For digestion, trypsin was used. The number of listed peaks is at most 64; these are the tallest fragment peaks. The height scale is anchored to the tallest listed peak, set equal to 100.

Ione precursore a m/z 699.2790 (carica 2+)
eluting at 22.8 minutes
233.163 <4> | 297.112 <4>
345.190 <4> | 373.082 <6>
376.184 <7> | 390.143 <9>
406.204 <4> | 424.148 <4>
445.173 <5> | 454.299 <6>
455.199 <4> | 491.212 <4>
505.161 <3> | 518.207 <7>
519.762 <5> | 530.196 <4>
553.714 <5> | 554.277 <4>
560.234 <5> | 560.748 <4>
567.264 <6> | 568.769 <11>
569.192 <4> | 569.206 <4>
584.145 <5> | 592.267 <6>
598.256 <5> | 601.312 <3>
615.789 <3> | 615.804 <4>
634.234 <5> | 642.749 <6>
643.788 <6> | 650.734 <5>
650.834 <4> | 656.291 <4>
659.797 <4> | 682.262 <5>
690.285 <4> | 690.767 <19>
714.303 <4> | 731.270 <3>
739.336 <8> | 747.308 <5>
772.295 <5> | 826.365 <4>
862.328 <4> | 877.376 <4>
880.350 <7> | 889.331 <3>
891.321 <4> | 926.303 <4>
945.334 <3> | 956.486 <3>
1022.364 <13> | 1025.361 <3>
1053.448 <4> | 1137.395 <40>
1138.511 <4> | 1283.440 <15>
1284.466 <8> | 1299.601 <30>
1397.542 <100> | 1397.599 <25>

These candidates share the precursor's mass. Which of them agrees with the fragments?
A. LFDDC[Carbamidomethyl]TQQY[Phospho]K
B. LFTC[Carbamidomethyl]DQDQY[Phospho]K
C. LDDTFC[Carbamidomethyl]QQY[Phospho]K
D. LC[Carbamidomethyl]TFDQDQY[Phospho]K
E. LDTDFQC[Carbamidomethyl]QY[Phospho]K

A

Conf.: 99%
What each peak is:
y2 +Y[Phospho]K	390.14
y3 +Q	518.21
y5 +TQ	747.31
y7 +DC[Carbamidomethyl]	1022.36
y8 +D	1137.40
y8^2	569.21
y9 +F	1284.47
b3 +LFD	376.18
b4 +D	491.21
b7 +C[Carbamidomethyl]TQ	880.35
y6-H2O	889.33
y6-H2O^2	445.17
b7-H2O	862.33
a2	233.16
precursor-NH3^2	690.77
precursor	1397.54